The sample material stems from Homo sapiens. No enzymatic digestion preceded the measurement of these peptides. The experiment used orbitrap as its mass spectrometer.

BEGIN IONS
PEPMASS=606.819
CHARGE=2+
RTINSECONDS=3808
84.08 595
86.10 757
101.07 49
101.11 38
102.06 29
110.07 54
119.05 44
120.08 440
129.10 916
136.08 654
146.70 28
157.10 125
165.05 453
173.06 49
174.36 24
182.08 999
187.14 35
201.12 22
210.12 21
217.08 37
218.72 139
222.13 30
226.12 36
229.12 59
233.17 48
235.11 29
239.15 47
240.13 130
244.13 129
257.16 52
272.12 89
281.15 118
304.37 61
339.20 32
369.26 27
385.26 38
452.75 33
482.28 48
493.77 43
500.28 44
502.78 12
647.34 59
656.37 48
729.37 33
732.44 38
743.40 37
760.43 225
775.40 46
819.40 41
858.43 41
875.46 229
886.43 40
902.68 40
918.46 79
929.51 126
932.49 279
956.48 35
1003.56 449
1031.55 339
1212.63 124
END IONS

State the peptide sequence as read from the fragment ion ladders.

At charge 2+, a precursor m/z of 606.819 gives a neutral mass of 1211.623 Da.

y series, read from the C-terminus, starting from water plus a proton (19.018):
y1 182.08: +163.06 = Y
y2 281.15: +99.07 = V
y? 956.48: +675.33 = an unassigned stretch
MH+ minus the last y ion: 256.15 = possibly K + Q (order not shown)

From a start of one proton (1.007), the b ions read from the N-terminal end:
b2 257.16: +256.15 = possibly K + Q (order not shown)
b3 385.26: +128.10 = K
b4 500.28: +115.02 = D
b5 647.34: +147.06 = F
b6 760.43: +113.09 = L/I
b7 875.46: +115.03 = D
b8 932.49: +57.03 = G
b9 1031.55: +99.06 = V
Step from the last b ion to MH+ less water: 163.07 = Y

Putting the steps together: <256.15>KDFLDGVY. This is not a full sequence. L is written for L/I.

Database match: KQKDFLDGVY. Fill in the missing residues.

KQ accounts for the 256.15 gap (calc. 256.154).
Its calculated mass is 1211.619 Da, and the precursor gives 1211.623.

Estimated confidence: 0.99
Explained peaks: 84.08 is immonium K-17; 86.10 is immonium L/I; 101.07 is immonium Q; 101.11 is a1; 120.08 is immonium F; 129.10 is int GV-28; 136.08 is immonium Y; 157.10 is int GV; 173.06 is int DG; 182.08 is y1; 201.12 is int LD-28; 229.12 is int LD; 239.15 is b2-18; 240.13 is b2-17; 244.13 is int KD; 257.16 is b2; 272.12 is int DGV; 281.15 is y2; 385.26 is b3; 482.28 is b4-18; 500.28 is b4; 647.34 is b5; 732.44 is a6; 743.40 is b6-17; 760.43 is b6; 858.43 is b7-17; 875.46 is b7; 932.49 is b8; 956.48 is y8; 1003.56 is a9; 1031.55 is b9; 1212.63 is parent